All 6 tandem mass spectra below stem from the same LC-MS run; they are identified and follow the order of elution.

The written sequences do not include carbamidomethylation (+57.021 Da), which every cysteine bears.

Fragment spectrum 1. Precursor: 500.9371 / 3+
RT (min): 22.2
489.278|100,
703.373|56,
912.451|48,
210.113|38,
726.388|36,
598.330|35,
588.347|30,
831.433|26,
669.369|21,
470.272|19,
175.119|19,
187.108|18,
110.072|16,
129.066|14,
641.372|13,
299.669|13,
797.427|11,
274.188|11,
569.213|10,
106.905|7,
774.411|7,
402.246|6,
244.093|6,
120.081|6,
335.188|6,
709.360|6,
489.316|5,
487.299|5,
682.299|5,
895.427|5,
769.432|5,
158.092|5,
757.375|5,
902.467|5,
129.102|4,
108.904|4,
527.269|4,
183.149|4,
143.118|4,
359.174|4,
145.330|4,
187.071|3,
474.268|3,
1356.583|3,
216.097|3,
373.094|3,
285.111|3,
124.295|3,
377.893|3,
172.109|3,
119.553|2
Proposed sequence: ARLEQAGADVSQVR as its M+1 isotope (prob. 0.99)
Molecular formula: C61H106N22O22; Share of listed intensity explained: 78%; Bonds covered: 10 of 13; From protein: CMD domain protein (H16_A1585, Q0KBA4); Organism: Cupriavidus necator; Residues whose order the peaks leave open: A1-E4
Peaks accounted for: internal AG 129.066; y1-17 158.092; y1 175.119; internal AD 187.071; internal VS 187.108; internal SQ 216.097; internal GAD 244.093; y2 274.188; b5^2 299.669; b6^2 335.188; y3 402.246; b4 470.272; y4 489.278; y5 588.347; b5 598.330; a6 641.372; b6 669.369; y6 703.373; b7-17 709.360; b7 726.388; a8 769.432; y7 774.411; b8 797.427; y8 831.433; b9-17 895.427; y9 902.467; b9 912.451

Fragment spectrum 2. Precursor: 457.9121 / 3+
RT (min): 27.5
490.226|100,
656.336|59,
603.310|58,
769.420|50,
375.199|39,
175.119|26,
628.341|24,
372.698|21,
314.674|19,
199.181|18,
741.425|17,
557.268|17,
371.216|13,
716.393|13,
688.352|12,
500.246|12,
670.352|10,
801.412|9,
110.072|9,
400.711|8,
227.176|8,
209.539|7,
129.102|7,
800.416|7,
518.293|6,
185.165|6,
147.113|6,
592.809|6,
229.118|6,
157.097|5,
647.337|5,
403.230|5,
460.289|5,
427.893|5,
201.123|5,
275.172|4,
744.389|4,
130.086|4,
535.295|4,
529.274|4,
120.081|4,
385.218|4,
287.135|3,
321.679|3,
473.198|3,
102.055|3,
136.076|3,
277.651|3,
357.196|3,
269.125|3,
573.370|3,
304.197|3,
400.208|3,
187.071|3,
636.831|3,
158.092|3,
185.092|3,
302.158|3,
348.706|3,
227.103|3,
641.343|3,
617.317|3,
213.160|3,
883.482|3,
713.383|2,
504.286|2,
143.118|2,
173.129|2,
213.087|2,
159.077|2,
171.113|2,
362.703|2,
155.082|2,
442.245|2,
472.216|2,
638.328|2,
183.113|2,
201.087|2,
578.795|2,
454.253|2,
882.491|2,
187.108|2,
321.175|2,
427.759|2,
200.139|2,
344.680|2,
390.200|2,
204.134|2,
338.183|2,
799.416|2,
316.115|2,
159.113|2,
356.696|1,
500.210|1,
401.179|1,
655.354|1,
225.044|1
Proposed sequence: VERN(deam)GVLIDAER (prob. 0.99)
Molecular formula: C57H98N18O21; Mass error: -0.7 ppm; Share of listed intensity explained: 66%; Bonds covered: 10 of 11; From protein: DNA polymerase I (polA, Q0K851); Organism: Cupriavidus necator; Residues whose order the peaks leave open: A10-E11
Peaks accounted for: immonium E 102.055; internal GV-28 129.102; internal GV 157.097; y1-17 158.092; internal DA-28 159.077; y1 175.119; internal VL-28 185.165; internal DA 187.071; internal LI-28 199.181; internal AE 201.087; a2 201.123; internal VL 213.160; internal LI 227.176; b2 229.118; y2-17 287.135; y5^2 302.158; internal DAE 316.115; y3 375.199; b3 385.218; internal ERN(deam) 401.179; y4-18 472.216; y4-17 473.198; y4 490.226; b4 500.246; a5 529.274; b5 557.268; y5 603.310; a6 628.341; y11^2 636.831; b6-18 638.328; b6 656.336; y6 716.393; a7 741.425; b7 769.420

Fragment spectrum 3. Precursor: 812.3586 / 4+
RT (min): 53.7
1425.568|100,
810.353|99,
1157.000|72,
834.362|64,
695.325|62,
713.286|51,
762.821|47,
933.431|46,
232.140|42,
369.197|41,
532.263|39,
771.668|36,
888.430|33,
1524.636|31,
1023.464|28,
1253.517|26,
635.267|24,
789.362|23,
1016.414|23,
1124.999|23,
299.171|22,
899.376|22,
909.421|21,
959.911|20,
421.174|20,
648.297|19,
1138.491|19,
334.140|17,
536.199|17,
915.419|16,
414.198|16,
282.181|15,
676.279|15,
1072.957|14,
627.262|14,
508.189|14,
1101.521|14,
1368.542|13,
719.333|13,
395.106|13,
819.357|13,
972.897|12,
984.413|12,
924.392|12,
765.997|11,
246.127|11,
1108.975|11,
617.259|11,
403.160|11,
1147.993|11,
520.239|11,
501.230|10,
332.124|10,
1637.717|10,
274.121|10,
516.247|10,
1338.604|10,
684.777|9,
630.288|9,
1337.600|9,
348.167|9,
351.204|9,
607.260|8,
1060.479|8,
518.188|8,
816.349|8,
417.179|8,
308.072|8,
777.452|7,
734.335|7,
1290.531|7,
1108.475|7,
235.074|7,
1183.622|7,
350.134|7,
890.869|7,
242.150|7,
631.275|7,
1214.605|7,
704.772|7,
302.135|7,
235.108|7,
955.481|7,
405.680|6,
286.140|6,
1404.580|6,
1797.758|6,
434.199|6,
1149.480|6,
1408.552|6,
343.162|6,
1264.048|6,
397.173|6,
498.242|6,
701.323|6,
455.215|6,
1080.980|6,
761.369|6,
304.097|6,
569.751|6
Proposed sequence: AQVDSFADVPALSM(ox)CLVGDDDNVDYYHGR as its M+1 isotope (prob. 0.99)
Molecular formula: C138H205N37O50S2; Share of listed intensity explained: 82%; Bonds covered: 25 of 28; From protein: NAD-reducing hydrogenase HoxS subunit beta (hoxH, P22320); Organism: Cupriavidus necator; Residues whose order the peaks leave open: A1-V3, G28-R29
Peaks accounted for: y2 232.140; internal SM(ox) 235.074; internal SF 235.108; internal CL-28 246.127; internal CL 274.121; internal PAL 282.181; internal ADV 286.140; b3 299.171; internal VDS 302.135; internal M(ox)C 308.072; internal DSF-18 332.124; internal FAD 334.140; internal QVD 343.162; y5^2 348.167; internal DSF 350.134; y3 369.197; internal SM(ox)C 395.106; b4-17 397.173; y6^2 405.680; b4 414.198; internal DSFA 421.174; y7^2 455.215; b5 501.230; internal LSM(ox)C 508.189; internal PALSM(ox) 516.247; y4 532.263; y9^2 569.751; y10^2 627.262; b6-18 630.288; b6-17 631.275; b6 648.297; internal PALSM(ox)C 676.279; y11^2 684.777; y5 695.325; b7-18 701.323; y12-17^2 704.772; y12^2 713.286; b7 719.333; y13^2 762.821; y20^3 771.668; y6 810.353; b8-18 816.349; y14^2 819.357; b8 834.362; y15-17^2 890.869; y15^2 899.376; y7 909.421; b9-18 915.419; b9 933.431; y16^2 972.897; y17-64^2 984.413; y17^2 1016.414; y8 1023.464; y18^2 1072.957; b11 1101.521; y19^2 1108.475; y19^2 isotope 1108.975; y20-64^2 1124.999; y9 1138.491; y20-18^2 1147.993; y20^2 1157.000; b12 1214.605; y10 1253.517; y22^2 1264.048; y11 1368.542; y12-17 1408.552; y12 1425.568; y13 1524.636; y14 1637.717; y15 1797.758

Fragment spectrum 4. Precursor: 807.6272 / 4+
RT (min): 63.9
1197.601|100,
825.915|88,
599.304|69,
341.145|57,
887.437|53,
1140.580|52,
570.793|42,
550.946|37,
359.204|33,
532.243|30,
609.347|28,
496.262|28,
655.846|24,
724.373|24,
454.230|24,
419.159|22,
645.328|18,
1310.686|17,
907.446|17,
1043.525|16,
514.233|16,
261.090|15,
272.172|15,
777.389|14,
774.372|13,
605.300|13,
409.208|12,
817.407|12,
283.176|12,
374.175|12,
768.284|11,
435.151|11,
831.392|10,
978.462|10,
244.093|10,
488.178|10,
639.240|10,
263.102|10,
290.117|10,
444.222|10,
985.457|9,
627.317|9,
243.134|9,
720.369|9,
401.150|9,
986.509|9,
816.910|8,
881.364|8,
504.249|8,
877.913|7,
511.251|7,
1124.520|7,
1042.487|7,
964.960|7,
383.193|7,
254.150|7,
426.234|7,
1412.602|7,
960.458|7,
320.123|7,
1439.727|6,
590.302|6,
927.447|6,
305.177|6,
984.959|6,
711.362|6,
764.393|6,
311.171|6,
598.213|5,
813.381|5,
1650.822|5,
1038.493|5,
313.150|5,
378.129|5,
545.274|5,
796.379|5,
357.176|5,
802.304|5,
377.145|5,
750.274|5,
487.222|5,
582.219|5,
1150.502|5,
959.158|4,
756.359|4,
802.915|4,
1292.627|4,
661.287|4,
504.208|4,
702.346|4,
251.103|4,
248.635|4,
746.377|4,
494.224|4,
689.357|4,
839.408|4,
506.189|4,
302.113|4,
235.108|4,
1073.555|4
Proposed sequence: SAMELLEGFGDFDYPNEIGPGVYDIHSPR as its M+2 isotope (prob. 0.99)
Molecular formula: C145H209N35O47S; Share of listed intensity explained: 85%; Bonds covered: 24 of 28; From protein: 5-methyltetrahydropteroyltriglutamate--homocysteine methyltransferase (metE, Q0K0V6); Organism: Cupriavidus necator; Residues whose order the peaks leave open: S1-M3, G10-D11, P28-R29
Peaks accounted for: internal DF-28 235.108; internal EL 243.134; internal NE 244.093; y4^2 248.635; internal PGV 254.150; internal ME 261.090; internal DF 263.102; y2 272.172; b3 290.117; y5^2 305.177; internal GPGV 311.171; internal FGD 320.123; internal PNE 341.145; internal NEI 357.176; y3 359.204; internal MEL 374.175; internal GFGD 377.145; internal DFD 378.129; b4-18 401.150; b4 419.159; internal GDFD 435.151; y7^2 444.222; internal PNEI 454.230; y4 496.262; internal YPNE 504.208; a5 504.249; internal PNEIG 511.251; b5-18 514.233; b5 532.243; y15^3 550.946; y10^2 570.793; y11-18^2 590.302; y11^2 599.304; y16^3 605.300; y5 609.347; b6-18 627.317; b6 645.328; y12^2 655.846; y13-18^2 711.362; y13^2 720.369; y6 724.373; a7 746.377; b7-18 756.359; b7 774.372; y14^2 777.389; b8-18 813.381; y15-18^2 816.910; y15-17^2 817.407; y15^2 825.915; b8 831.392; y7 887.437; y16^2 907.446; b9-18 960.458; y17^2 964.960; b9 978.462; y8 986.509; y18^2 1038.493; y9 1043.525; y20^2 1124.520; y10 1140.580; b11 1150.502; y11 1197.601; y12 1310.686; b13 1412.602; y13 1439.727; y15 1650.822

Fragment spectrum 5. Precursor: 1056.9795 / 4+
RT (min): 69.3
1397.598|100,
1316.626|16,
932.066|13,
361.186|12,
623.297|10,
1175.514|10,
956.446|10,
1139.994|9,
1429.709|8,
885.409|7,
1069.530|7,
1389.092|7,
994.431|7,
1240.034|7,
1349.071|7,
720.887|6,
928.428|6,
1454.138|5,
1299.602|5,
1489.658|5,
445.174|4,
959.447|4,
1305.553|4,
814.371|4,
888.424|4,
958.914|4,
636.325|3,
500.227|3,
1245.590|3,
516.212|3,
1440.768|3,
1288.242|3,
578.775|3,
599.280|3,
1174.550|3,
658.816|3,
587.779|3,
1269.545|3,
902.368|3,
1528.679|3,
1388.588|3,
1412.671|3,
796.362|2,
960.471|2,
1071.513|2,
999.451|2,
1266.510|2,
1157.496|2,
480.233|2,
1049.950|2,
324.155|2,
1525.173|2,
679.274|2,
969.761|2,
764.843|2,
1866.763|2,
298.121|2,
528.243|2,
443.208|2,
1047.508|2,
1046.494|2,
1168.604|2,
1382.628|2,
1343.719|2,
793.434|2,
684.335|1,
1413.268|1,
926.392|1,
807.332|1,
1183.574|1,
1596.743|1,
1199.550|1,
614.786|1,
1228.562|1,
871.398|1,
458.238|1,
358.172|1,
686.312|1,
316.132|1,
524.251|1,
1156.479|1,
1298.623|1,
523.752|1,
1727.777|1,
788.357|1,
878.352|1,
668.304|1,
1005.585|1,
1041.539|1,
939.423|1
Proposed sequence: VFNPPEGFASQAAIPSMEAYQALCDEAERDYEGFWAR as its M+2 isotope (prob. 0.99)
Molecular formula: C188H268N48O60S2; Share of listed intensity explained: 72%; Bonds covered: 21 of 36; From protein: Acetyl-coenzyme A synthetase (acsA, P31638); Organism: Cupriavidus necator; Residues whose order the peaks leave open: V1-N3, P5-E6, G7-F8, A9-S10, Y20-Q21, C24-D25, E26-E28, R29-D30, Y31-E32, G33-R37
Peaks accounted for: internal PSM-18 298.121; internal PSM 316.132; internal PPE 324.155; internal ASQA 358.172; b3 361.186; internal PSME 445.174; b4 458.238; internal PSMEA 516.212; internal PPEGF 528.243; internal PPEGFA 599.280; y5 636.325; internal PSMEAY 679.274; b6 684.335; y12^2 764.843; b8-17 871.398; b8 888.424; y14^2 902.368; y7 928.428; y23^3 932.066; y15^2 958.914; y24^3 969.761; y16^2 994.431; b10 1046.494; y17-17^2 1049.950; y18^2 1139.994; b11 1174.550; y19^2 1175.514; y9 1199.550; b12-17 1228.562; y20^2 1240.034; b12 1245.590; y34^3 1288.242; b13-18 1298.623; b13-17 1299.602; y21^2 1305.553; b13 1316.626; y22^2 1349.071; y23-18^2 1388.588; y23-17^2 1389.092; y23^2 1397.598; b14-17 1412.671; b14 1429.709; y24^2 1454.138; y25^2 1489.658; y26^2 1525.173; y12 1528.679

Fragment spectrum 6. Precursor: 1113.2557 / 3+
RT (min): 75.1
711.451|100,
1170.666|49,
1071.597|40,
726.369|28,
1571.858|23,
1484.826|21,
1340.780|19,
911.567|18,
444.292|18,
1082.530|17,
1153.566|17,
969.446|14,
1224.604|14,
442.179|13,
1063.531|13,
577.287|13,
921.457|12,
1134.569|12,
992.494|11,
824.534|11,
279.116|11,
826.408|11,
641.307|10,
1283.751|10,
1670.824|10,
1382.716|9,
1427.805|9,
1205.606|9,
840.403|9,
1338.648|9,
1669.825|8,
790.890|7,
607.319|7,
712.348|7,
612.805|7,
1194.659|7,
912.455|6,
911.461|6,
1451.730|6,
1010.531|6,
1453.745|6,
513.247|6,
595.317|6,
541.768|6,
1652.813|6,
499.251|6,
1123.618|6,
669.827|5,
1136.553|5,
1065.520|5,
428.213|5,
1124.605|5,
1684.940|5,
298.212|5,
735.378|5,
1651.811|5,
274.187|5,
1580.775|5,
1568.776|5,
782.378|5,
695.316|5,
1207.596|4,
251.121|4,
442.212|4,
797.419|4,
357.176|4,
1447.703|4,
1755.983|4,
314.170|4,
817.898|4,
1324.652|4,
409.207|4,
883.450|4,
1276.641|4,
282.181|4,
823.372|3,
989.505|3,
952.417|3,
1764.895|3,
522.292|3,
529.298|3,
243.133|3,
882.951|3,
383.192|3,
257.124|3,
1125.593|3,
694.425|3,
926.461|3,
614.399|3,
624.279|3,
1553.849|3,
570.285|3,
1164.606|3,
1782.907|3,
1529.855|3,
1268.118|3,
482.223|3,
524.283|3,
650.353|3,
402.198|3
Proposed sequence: PVMNAQAQELAANLEALSGSGIVCSLPGLGLVR as its M+2 isotope (prob. 0.99)
Molecular formula: C143H243N41O46S2; Share of listed intensity explained: 59%; Bonds covered: 26 of 32; From protein: Aminomethyltransferase (gcvT2, Q0KBC2); Organism: Cupriavidus necator; Residues whose order the peaks leave open: P1-N4, G28-L29, G30-L31, V32-R33
Peaks accounted for: internal EL 243.133; internal AAN 257.124; y2 274.187; internal ELA 314.170; internal NLE 357.176; internal ANLE 428.213; b4 442.212; y4 444.292; b5 513.247; y6 614.399; b6-17 624.279; b6 641.307; y7-17 694.425; b7-17 695.316; y7 711.451; b7 712.348; b8-17 823.372; y8 824.534; b8 840.403; y9 911.567; b9-17 952.417; b9 969.446; y10 1071.597; b10 1082.530; b11 1153.566; y11 1170.666; b12 1224.604; y12 1283.751; b13 1338.648; y13 1340.780; y14 1427.805; b14 1451.730; y15 1484.826; y16-18 1553.849; y16 1571.858; b15 1580.775; b16 1651.811; b16 isotope 1652.813; y17 1684.940; y18 1755.983; b17 1764.895

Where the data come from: The analysed material came from Cupriavidus necator H16. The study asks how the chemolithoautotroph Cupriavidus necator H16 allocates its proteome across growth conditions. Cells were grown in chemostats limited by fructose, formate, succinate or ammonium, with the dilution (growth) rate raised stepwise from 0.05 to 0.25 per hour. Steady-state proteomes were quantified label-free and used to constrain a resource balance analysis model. Conditions of this sample: strain: H16 (DSM 428); genome: GCA_000009285.2; material: whole cells; setting: chemostat steady state; medium: minimal medium, ammonium limitation (fructose carbon source); dilution rate: 0.20 per hour. Cleavage enzyme: trypsin. Instrument: Q Exactive HF, HCD.